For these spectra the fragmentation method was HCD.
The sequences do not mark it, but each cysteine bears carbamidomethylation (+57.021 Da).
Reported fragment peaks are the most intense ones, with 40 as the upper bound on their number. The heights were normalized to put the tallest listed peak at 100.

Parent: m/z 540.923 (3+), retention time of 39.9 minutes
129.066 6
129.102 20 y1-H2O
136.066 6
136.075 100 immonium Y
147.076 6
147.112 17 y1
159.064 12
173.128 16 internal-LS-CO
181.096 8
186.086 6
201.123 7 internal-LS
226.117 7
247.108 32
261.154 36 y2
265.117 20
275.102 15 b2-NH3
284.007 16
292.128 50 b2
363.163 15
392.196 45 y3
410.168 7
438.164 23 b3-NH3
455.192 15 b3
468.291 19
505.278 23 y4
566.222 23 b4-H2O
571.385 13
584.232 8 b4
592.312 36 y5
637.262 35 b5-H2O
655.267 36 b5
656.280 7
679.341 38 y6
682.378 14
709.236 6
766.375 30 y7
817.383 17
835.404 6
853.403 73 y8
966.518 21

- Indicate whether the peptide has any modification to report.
  Yes, deamidation on Q4.

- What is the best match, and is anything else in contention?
  - QYYQ[Deamidated]ALSSSSIMNK [95%]
- Q[Deamidated]YYQALSSSSIMNK [5%]
The fragments leave the site open.